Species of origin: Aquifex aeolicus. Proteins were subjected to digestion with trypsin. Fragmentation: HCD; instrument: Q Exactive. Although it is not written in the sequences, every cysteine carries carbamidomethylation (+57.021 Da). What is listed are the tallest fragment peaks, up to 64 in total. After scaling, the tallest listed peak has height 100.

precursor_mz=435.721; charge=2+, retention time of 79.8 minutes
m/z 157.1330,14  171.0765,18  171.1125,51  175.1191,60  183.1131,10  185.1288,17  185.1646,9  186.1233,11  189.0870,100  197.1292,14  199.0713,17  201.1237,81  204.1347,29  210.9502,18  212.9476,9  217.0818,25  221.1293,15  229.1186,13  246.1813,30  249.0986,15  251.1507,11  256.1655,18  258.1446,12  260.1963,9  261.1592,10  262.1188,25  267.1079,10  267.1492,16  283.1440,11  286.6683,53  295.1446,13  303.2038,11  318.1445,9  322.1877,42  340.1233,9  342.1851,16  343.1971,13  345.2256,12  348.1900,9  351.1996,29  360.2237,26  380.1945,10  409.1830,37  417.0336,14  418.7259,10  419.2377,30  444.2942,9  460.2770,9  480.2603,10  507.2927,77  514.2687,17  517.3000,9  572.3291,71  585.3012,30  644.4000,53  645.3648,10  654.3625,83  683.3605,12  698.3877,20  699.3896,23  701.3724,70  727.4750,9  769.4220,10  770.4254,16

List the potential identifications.
DTFFNVK - 0.90

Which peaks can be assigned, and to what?
| m/z | ion |
|---|---|
| 189.0870 | a2 |
| 199.0713 | b2-H2O |
| 217.0818 | b2 |
| 246.1813 | y2 |
| 343.1971 | y3-NH3 |
| 360.2237 | y3 |
| 507.2927 | y4 |
| 654.3625 | y5 |

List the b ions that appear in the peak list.
b2.

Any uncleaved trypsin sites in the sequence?
No.